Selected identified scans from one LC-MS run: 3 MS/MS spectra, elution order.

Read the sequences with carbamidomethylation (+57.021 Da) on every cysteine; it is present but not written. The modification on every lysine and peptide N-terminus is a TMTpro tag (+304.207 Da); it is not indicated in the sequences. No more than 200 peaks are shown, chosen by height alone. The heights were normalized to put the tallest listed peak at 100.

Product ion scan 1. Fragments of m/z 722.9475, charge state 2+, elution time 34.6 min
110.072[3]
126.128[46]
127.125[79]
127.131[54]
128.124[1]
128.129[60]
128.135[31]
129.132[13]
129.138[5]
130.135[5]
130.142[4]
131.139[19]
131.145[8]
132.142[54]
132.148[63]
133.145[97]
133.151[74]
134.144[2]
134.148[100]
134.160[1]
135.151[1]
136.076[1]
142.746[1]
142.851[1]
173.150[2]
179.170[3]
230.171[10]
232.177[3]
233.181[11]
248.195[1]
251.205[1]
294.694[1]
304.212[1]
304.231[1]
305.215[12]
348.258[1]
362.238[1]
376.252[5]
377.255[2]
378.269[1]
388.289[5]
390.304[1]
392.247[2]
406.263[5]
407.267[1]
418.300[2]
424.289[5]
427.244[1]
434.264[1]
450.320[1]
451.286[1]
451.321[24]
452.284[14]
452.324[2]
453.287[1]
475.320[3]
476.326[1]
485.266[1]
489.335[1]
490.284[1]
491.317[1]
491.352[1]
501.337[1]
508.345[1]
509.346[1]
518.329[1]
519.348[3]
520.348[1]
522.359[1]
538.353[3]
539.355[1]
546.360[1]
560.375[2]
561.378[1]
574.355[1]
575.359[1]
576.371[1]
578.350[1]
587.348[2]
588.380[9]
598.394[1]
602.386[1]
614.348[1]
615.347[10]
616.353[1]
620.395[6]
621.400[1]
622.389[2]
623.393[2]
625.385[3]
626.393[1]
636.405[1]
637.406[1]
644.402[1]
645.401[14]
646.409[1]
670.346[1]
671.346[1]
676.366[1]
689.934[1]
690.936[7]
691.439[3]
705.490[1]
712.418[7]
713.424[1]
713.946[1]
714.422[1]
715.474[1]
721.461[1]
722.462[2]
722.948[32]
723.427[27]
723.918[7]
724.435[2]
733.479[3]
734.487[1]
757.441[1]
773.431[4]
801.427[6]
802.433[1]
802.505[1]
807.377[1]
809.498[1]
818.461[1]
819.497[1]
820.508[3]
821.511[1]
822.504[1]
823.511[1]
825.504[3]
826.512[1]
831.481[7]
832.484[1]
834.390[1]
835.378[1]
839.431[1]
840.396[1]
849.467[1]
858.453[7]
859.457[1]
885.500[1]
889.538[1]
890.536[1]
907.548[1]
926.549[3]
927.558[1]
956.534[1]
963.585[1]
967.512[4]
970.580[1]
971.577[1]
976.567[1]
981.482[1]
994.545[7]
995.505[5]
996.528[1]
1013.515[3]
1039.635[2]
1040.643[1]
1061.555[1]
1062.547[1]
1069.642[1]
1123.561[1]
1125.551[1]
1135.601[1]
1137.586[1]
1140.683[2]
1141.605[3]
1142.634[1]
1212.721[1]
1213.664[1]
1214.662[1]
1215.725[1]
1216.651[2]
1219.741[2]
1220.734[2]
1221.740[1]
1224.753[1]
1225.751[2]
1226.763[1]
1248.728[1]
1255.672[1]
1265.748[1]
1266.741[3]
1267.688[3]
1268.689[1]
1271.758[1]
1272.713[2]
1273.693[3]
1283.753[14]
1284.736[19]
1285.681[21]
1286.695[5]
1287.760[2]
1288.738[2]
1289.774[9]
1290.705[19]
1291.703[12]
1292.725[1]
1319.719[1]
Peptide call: TLTLSSSK
Match confidence: 99%
Precursor mass error: +0.7 ppm
Backbone bonds with an ion: 7 of 7
Protein: Calmodulin-regulated spectrin-associated protein 1 (CAMSAP1, Q5T5Y3)
Location: 1179-1186
Fragment annotation: 126.128 is reporter ion; 127.125 is reporter ion; 127.131 is reporter ion; 128.124 is reporter ion; 128.129 is reporter ion; 128.135 is reporter ion; 129.132 is reporter ion; 129.138 is reporter ion; 130.135 is reporter ion; 130.142 is reporter ion; 131.139 is reporter ion; 131.145 is reporter ion; 132.142 is reporter ion; 132.148 is reporter ion; 133.145 is reporter ion; 133.151 is reporter ion; 134.144 is reporter ion; 134.148 is reporter ion; 134.160 is reporter ion; 135.151 is reporter ion; 305.215 is cleaved tag; 378.269 is a1; 406.263 is b1; 407.267 is b1 isotope; 451.321 is y1; 452.324 is y1 isotope; 491.352 is a2; 501.337 is b2-H2O; 519.348 is b2; 520.348 is b2 isotope; 538.353 is y2; 539.355 is y2 isotope; 602.386 is b3-H2O; 620.395 is b3; 621.400 is b3 isotope; 625.385 is y3; 626.393 is y3 isotope; 712.418 is y4; 713.424 is y4 isotope; 713.946 is precursor-H2O++; 715.474 is b4-H2O; 722.948 is precursor++; 733.479 is b4; 734.487 is b4 isotope; 802.505 is b5-H2O; 820.508 is b5; 821.511 is b5 isotope; 825.504 is y5; 826.512 is y5 isotope; 889.538 is b6-H2O; 890.536 is b6-H2O isotope; 907.548 is b6; 926.549 is y6; 927.558 is y6 isotope; 976.567 is b7-H2O; 1039.635 is y7; 1040.643 is y7 isotope

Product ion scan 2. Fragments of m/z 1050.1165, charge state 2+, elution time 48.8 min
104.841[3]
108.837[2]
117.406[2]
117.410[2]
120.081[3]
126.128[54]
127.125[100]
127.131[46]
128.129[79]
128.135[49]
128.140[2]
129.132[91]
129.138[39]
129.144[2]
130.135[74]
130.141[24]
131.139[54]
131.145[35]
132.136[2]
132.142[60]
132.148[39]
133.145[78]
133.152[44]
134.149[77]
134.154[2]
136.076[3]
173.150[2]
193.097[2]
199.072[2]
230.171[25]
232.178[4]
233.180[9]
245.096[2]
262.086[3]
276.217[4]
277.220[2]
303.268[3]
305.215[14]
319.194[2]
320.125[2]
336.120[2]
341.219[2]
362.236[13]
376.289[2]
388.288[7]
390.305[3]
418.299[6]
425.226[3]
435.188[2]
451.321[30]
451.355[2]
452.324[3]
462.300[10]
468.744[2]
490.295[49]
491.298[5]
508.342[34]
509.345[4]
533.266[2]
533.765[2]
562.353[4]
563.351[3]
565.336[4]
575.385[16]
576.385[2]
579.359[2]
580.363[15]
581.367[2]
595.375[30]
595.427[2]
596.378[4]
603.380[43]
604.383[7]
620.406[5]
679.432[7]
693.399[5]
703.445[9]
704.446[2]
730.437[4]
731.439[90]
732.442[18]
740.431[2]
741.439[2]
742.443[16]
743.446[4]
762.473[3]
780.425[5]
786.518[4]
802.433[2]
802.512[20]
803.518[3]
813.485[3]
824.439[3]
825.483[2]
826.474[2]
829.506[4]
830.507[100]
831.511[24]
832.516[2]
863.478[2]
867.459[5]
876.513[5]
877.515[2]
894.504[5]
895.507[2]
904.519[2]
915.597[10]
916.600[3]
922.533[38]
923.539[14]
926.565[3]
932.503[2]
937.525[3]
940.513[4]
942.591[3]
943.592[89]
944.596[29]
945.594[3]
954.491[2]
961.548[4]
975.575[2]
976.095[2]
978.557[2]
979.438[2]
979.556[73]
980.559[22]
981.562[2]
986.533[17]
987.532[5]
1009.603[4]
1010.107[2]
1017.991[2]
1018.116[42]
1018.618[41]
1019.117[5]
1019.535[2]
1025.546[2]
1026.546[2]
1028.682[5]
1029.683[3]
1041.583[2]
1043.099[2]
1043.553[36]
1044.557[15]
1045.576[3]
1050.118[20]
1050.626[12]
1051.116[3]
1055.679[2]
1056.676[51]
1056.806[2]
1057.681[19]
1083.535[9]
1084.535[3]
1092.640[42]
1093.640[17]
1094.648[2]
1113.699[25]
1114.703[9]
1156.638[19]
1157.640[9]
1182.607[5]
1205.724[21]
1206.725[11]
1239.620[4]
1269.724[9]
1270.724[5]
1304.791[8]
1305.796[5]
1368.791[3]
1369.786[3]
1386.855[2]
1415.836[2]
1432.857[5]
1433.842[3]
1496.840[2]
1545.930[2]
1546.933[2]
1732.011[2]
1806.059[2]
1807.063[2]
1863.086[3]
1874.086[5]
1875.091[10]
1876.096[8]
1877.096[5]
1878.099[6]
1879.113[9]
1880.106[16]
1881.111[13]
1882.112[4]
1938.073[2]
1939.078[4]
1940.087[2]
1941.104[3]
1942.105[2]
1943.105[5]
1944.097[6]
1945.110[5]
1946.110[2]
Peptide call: GQIQVILGPM[+15.9949]FSGK
Match confidence: 99%
Precursor mass error: +3.7 ppm
Backbone bonds with an ion: 12 of 13
Protein: Thymidine kinase, cytosolic (TK1, P04183)
Location: 19-32
Fragment annotation: 120.081 is imm. F; 126.128 is reporter ion; 127.125 is reporter ion; 127.131 is reporter ion; 128.129 is reporter ion; 128.135 is reporter ion; 128.140 is reporter ion; 129.132 is reporter ion; 129.138 is reporter ion; 129.144 is reporter ion; 130.135 is reporter ion; 130.141 is reporter ion; 131.139 is reporter ion; 131.145 is reporter ion; 132.136 is reporter ion; 132.142 is reporter ion; 132.148 is reporter ion; 133.145 is reporter ion; 133.152 is reporter ion; 134.149 is reporter ion; 134.154 is reporter ion; 245.096 is PM[+15.9949] internal; 305.215 is cleaved tag; 341.219 is IQV internal; 362.236 is b1; 451.321 is y1; 452.324 is y1 isotope; 462.300 is a2; 490.295 is b2; 491.298 is b2 isotope; 508.342 is y2; 509.345 is y2 isotope; 575.385 is a3; 576.385 is a3 isotope; 595.375 is y3; 596.378 is y3 isotope; 603.380 is b3; 604.383 is b3 isotope; 703.445 is a4; 704.446 is a4 isotope; 731.439 is b4; 732.442 is b4 isotope; 742.443 is y4; 743.446 is y4 isotope; 802.512 is a5; 803.518 is a5 isotope; 813.485 is b5-NH3; 825.483 is y5-CH4SO; 830.507 is b5; 831.511 is b5 isotope; 832.516 is b5 2nd isotope; 915.597 is a6; 916.600 is a6 isotope; 922.533 is y6-CH4SO; 923.539 is y6-CH4SO isotope; 926.565 is b6-NH3; 943.592 is b6; 944.596 is b6 isotope; 945.594 is b6 2nd isotope; 979.556 is y7-CH4SO; 980.559 is y7-CH4SO isotope; 981.562 is y7-CH4SO 2nd isotope; 986.533 is y6; 987.532 is y6 isotope; 1018.116 is precursor-CH4SO++; 1018.618 is precursor-CH4SO++ isotope; 1019.117 is precursor-CH4SO++ 2nd isotope; 1025.546 is y7-H2O; 1026.546 is y7-H2O isotope; 1028.682 is a7; 1029.683 is a7 isotope; 1043.553 is y7; 1044.557 is y7 isotope; 1050.118 is precursor++; 1050.626 is precursor++ isotope; 1056.676 is b7; 1057.681 is b7 isotope; 1092.640 is y8-CH4SO; 1093.640 is y8-CH4SO isotope; 1094.648 is y8-CH4SO 2nd isotope; 1113.699 is b8; 1114.703 is b8 isotope; 1156.638 is y8; 1157.640 is y8 isotope; 1205.724 is y9-CH4SO; 1206.725 is y9-CH4SO isotope; 1269.724 is y9; 1270.724 is y9 isotope; 1304.791 is y10-CH4SO; 1305.796 is y10-CH4SO isotope; 1368.791 is y10; 1369.786 is y10 isotope; 1432.857 is y11-CH4SO; 1496.840 is y11; 1545.930 is y12-CH4SO; 1546.933 is y12-CH4SO isotope

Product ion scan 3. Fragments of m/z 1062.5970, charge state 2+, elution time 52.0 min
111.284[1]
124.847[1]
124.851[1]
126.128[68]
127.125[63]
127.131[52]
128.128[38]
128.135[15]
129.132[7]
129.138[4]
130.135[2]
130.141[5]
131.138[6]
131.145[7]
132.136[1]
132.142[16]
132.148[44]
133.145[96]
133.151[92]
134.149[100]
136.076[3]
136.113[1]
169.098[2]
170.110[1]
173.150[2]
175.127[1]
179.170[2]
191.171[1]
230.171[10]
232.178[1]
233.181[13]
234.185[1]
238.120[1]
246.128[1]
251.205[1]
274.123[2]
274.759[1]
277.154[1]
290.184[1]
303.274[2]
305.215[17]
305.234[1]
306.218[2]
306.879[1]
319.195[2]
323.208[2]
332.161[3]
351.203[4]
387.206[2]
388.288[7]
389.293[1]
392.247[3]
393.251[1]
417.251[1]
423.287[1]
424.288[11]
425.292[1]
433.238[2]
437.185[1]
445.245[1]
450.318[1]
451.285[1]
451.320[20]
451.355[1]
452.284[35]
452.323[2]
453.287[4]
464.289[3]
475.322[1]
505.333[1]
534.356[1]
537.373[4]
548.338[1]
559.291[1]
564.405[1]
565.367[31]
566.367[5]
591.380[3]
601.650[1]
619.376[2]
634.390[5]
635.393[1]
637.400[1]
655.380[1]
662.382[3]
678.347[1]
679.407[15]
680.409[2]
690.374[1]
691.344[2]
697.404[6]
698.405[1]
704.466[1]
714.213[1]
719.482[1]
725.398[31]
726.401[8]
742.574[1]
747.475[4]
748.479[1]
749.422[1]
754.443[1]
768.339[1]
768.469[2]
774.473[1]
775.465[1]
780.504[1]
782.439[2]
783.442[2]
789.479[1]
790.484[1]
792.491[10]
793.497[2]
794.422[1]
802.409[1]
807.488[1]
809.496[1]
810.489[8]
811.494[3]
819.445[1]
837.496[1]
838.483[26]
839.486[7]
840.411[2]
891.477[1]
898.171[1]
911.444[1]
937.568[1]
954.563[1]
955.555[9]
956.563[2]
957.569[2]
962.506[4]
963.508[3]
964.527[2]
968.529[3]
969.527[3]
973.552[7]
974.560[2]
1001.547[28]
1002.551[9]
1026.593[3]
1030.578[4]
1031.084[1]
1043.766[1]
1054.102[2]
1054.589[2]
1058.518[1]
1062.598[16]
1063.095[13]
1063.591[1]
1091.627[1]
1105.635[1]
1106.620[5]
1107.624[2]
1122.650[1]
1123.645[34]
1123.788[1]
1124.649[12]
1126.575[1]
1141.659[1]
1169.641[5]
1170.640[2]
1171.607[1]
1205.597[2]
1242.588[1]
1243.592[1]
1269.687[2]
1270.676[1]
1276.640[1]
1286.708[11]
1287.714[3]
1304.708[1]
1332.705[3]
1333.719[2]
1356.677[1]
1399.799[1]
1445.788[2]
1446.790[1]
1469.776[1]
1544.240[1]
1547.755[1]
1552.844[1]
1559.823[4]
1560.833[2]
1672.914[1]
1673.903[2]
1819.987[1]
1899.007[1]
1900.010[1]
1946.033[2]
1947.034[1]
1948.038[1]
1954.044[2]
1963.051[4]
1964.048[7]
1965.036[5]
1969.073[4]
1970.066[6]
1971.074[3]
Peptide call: FICIYPAYLNNK
Match confidence: 99%
Precursor mass error: +2.8 ppm
Backbone bonds with an ion: 11 of 11
Protein: Signal recognition particle 19 kDa protein (SRP19, P09132)
Location: 15-26
Fragment annotation: 126.128 is reporter ion; 127.125 is reporter ion; 127.131 is reporter ion; 128.128 is reporter ion; 128.135 is reporter ion; 129.132 is reporter ion; 129.138 is reporter ion; 130.135 is reporter ion; 130.141 is reporter ion; 131.138 is reporter ion; 131.145 is reporter ion; 132.136 is reporter ion; 132.142 is reporter ion; 132.148 is reporter ion; 133.145 is reporter ion; 133.151 is reporter ion; 134.149 is reporter ion; 136.076 is imm. Y; 169.098 is PA internal; 246.128 is IC-CO internal; 274.123 is IC internal; 277.154 is IY internal; 305.215 is cleaved tag; 306.218 is cleaved tag isotope; 332.161 is YPA internal; 387.206 is ICI internal; 424.288 is a1; 425.292 is a1 isotope; 437.185 is CIY internal; 445.245 is IYPA internal; 451.320 is y1; 452.284 is b1; 452.323 is y1 isotope; 453.287 is b1 isotope; 537.373 is a2; 548.338 is y2-NH3; 559.291 is PAYLN internal; 565.367 is b2; 566.367 is b2 isotope; 662.382 is y3-NH3; 679.407 is y3; 680.409 is y3 isotope; 697.404 is a3; 698.405 is a3 isotope; 725.398 is b3; 726.401 is b3 isotope; 775.465 is y4-NH3; 792.491 is y4; 793.497 is y4 isotope; 810.489 is a4; 811.494 is a4 isotope; 838.483 is b4; 839.486 is b4 isotope; 955.555 is y5; 956.563 is y5 isotope; 957.569 is y5 2nd isotope; 973.552 is a5; 974.560 is a5 isotope; 1001.547 is b5; 1002.551 is b5 isotope; 1026.593 is y6; 1062.598 is precursor++; 1063.095 is precursor++ isotope; 1063.591 is precursor++ 2nd isotope; 1106.620 is y7-NH3; 1107.624 is y7-NH3 isotope; 1123.645 is y7; 1124.649 is y7 isotope; 1169.641 is b7; 1170.640 is b7 isotope; 1269.687 is y8-NH3; 1286.708 is y8; 1287.714 is y8 isotope; 1304.708 is a8; 1332.705 is b8; 1333.719 is b8 isotope; 1399.799 is y9; 1445.788 is b9; 1446.790 is b9 isotope; 1559.823 is b10; 1560.833 is b10 isotope; 1672.914 is y11; 1673.903 is y11 isotope
Likely co-fragmented peptide: SLNYWCNLLGM[+15.9949]K (2+, m/z 1062.07): 505.333 is b2; 619.376 is b3; 655.380 is y3; 782.439 is b4; 1242.588 is b7

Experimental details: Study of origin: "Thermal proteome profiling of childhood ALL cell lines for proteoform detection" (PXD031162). The sample was obtained from Homo sapiens. Sample conditions: material: cells; health: childhood B cell precursor acute lymphoblastic leukemia; extract: soluble protein after heat treatment; fraction: 57. The proteins were cleaved with trypsin. Recorded with HCD fragmentation (instrument: Q Exactive HF).